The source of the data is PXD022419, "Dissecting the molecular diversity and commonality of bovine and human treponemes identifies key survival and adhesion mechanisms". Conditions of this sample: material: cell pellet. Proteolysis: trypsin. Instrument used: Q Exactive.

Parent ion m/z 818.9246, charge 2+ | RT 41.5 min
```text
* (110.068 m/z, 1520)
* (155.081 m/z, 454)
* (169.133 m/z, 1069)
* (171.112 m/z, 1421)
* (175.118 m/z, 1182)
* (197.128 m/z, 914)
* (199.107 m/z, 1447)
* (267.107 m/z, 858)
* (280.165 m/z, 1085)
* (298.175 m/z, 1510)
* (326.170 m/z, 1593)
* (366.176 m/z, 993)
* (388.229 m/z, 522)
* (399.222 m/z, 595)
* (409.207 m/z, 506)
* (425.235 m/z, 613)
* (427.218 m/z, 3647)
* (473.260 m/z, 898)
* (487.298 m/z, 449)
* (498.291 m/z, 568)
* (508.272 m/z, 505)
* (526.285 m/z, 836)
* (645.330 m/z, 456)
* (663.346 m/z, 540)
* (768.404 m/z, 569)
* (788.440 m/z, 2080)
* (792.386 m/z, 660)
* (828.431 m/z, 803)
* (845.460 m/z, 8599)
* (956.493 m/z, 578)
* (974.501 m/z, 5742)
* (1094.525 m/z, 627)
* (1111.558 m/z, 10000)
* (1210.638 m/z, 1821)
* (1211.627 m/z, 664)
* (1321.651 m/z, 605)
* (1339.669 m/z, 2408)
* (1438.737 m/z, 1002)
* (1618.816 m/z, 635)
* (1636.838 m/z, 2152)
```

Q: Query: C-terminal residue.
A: R, arginine.

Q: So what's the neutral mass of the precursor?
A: Result 1635.835 Da; calc: (m/z − 1.00728) × 2.

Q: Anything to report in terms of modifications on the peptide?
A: The answer is no.

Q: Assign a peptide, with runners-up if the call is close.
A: TPVEVHEGPGFVVNR - near certain, 99%

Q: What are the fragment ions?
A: internal GP 155.08; internal PV-CO 169.13; a2 171.11; y1 175.12; internal PV 197.13; b2 199.11; internal HE 267.11; b3-H2O 280.17; b3 298.18; internal PVE 326.17; internal EVH 366.18; y3 388.23; a4 399.22; b4-H2O 409.21; internal PVEV 425.24; b4 427.22; y4 487.30; a5 498.29; b5-H2O 508.27; b5 526.29; b6-H2O 645.33; b6 663.35; y14²⁺ 768.40; y7 788.44; b7 792.39; y8-NH3 828.43; y8 845.46; y9-H2O 956.49; y9 974.50; y10-NH3 1094.53; y10 1111.56; y11 1210.64; y12-H2O 1321.65; y12 1339.67; y13 1438.74; prec 1636.84

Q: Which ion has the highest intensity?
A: At m/z 1111.558 the ion is y10, which denotes the last 10 residues (HEGPGFVVNR), charge 1+.